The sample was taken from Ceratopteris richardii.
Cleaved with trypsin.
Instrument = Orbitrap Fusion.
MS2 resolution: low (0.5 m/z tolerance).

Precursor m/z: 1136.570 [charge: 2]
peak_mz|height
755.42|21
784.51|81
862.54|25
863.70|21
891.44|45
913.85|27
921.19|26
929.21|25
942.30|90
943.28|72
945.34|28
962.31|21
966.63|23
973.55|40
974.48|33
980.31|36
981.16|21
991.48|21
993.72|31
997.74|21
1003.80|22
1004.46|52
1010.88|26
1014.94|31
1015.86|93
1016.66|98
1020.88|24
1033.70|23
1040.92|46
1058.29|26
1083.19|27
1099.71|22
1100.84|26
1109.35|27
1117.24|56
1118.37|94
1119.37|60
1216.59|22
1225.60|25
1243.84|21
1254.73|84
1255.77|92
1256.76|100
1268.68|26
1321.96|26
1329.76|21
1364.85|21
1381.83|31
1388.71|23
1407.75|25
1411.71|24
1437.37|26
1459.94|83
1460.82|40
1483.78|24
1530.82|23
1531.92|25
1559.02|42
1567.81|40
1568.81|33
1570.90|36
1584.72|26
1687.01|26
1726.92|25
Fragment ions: 891.44: y8, 1004.46: y9 +I, 1411.71: y12 +FFL, 1559.02: y13 +F, 1687.01: y15 +GA, 1268.68: b12, 1381.83: b13 +I, 991.48: b10-NH3
Assignment: AVANETGAFFFLINGPEIM(+15.99)SK - fairly high
Modifications: oxidation on M19
Intensity explained: 11%
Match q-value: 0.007
Neutral mass: 2271.125 Da